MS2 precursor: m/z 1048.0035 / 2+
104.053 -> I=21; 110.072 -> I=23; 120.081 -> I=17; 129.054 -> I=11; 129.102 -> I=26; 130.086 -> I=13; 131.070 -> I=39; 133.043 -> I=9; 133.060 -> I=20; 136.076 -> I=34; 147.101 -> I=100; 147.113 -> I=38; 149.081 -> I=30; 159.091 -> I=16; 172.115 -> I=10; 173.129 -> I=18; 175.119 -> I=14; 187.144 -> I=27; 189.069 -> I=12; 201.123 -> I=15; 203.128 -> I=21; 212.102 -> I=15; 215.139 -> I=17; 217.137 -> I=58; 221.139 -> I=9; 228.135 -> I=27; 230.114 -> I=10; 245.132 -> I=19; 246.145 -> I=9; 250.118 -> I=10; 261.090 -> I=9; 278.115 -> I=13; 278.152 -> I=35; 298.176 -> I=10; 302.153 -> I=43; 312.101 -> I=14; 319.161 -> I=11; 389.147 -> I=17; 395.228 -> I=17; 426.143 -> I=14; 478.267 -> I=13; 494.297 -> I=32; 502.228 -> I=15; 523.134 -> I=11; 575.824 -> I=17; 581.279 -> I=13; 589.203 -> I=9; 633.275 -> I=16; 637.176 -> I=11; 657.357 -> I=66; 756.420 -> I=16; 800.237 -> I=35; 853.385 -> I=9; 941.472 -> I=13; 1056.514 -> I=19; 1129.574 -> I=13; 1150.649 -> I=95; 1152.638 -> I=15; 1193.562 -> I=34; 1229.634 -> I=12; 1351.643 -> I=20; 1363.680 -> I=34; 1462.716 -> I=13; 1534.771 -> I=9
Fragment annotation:
147.113: y1
278.152: y2
478.267: y4
941.472: y8
1056.514: y9
1193.562: y10
1363.680: y12
1462.716: y13
245.132: b2
302.153: b3
633.275: b6
129.102: y1-H2O
130.086: y1-NH3
217.137: a2
228.135: internal AVG
389.147: internal GMEA
104.053: imm M
110.072: imm H
120.081: imm F
Proposed sequence: MIGMEAVGIHDTTFNSIMK
ID confidence: secure
Modified residues: none
Chemical formula: C90H147N23O28S3
Calculated mass: 2093.9948 Da
Precursor error: -1.1 ppm
Explained intensity: 34%
Bond coverage: 10 of 18
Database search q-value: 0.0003
Observed mass: 2093.992 Da

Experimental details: This one is from Chlamydomonas reinhardtii. Recorded for this sample: strain: 21gr (CC-1690, mt+); genotype: wild type; material: cilia. Proteins were cut into peptides with trypsin. Instrument and fragmentation method: Q Exactive HF, HCD.